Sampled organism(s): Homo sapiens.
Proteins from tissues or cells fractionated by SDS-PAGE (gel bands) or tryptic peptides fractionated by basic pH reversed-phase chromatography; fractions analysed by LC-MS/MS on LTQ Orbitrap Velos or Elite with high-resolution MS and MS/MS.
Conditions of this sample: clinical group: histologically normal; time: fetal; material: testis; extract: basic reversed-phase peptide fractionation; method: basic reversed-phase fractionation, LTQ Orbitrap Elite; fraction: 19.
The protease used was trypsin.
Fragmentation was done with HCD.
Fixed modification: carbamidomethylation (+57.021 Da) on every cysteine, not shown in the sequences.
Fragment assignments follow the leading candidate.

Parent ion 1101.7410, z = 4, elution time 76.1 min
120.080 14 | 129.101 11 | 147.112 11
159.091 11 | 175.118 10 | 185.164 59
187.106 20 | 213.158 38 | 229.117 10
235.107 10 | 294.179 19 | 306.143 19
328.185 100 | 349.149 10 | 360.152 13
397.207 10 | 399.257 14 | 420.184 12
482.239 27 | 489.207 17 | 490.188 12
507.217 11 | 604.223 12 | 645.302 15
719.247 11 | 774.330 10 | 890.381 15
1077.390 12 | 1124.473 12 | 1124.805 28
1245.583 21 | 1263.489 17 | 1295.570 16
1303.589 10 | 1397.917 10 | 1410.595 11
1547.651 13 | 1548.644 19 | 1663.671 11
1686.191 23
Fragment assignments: 147.11 = y1, 294.18 = y2, 482.24 = y4, 645.30 = y5, 890.38 = y7, 1295.57 = y10, 1410.60 = y11, 1547.65 = y12, 774.33 = y12^2, 1686.19 = y27^2, 1124.47 = y27^3, 1397.92 = y35^3, 213.16 = b2, 328.19 = b3, 129.10 = y1-H2O, 185.16 = a2, 187.11 = int. VS, 229.12 = int. LD, 235.11 = int. SF, 306.14 = int. SFA, 360.15 = int. PFD, 604.22 = int. PFDED, 719.25 = int. PFDEDD, 120.08 = imm F, 159.09 = imm W, 1124.81 = y27^3 isotope, 1548.64 = y12 isotope
Leading candidate: VLDVSN[+0.9840]SFAVPFDEDDKDDSVWFLDHDYLENMYGMFK - tentative, 55%; VLDVSNSFAVPFDEDDKDDSVWFLDHDYLENMYGMFK via the M+1 peak - speculative, 35%
The extra dalton could be deamidation or an isotope peak.
Protein: 26S proteasome non-ATPase regulatory subunit 7 (PSMD7, P51665); Taxon: Homo sapiens